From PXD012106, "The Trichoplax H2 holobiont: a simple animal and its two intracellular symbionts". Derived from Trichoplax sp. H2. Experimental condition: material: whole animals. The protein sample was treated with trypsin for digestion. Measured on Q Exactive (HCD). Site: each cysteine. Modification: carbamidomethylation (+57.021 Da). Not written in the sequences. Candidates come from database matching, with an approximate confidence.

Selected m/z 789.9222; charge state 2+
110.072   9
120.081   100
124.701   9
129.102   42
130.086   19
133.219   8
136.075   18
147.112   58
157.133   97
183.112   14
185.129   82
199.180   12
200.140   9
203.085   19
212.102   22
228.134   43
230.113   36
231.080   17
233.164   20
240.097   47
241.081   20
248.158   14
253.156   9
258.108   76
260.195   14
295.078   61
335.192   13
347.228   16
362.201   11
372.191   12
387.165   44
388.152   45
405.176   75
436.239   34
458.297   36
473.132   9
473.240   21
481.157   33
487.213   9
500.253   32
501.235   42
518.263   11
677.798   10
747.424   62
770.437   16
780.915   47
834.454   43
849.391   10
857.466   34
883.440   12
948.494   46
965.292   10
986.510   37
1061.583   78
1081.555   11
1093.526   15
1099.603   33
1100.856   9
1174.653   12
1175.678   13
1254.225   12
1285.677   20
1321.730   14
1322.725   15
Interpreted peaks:
imm F	120.081
y10	1061.583
b2	258.108
b3	405.176
y7	747.424
y1	147.112
prec-H2O++	780.915
b2-H2O	240.097
y9	948.494
b3-NH3	388.152
b3-H2O	387.165
y8	834.454
LN internal	228.134
b4-NH3	501.235
y1-H2O	129.102
a2	230.113
y4	436.239
b4-H2O	500.253
b2-NH3	241.081
y1-NH3	130.086
y12 M+1	1322.725
y2	248.158
y12	1321.730
y3	335.192
y11	1174.653
b4	518.263
LN-CO internal	200.140
Interpretation: QEFILNSPTITSTK, probability 0.99
Mass error: -0.2 ppm | Intensity explained: 57% | Source protein: Acyl-coenzyme A oxidase (TRIADDRAFT_64114, B3S2B5) | Observed mass: 1577.830 Da | Residues whose order the peaks leave open: Q1-E2, P8-I10